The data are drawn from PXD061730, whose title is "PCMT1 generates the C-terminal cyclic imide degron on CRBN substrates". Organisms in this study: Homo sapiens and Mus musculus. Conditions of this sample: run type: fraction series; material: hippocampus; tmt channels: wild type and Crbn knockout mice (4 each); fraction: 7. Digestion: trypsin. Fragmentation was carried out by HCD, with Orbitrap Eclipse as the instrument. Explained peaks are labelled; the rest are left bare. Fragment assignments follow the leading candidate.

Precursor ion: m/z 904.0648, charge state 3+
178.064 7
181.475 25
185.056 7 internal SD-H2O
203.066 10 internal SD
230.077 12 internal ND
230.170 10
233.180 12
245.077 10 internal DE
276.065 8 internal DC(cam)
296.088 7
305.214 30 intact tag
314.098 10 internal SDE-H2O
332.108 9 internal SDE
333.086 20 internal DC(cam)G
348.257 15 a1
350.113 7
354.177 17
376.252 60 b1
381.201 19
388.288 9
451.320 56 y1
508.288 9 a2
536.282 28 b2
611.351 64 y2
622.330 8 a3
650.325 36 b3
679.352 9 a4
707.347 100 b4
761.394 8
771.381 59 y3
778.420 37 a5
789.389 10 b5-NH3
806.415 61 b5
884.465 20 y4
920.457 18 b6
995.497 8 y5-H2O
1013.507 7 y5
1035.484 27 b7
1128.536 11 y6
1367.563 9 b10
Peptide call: (tmtpro)-AC(cam)NGVNDC(cam)GDQSDELC(cam)C(cam)K(tmtpro) (confident, 99%)
Monoisotopic mass: 2709.1748 Da
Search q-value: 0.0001
Neutral mass: 2709.173 Da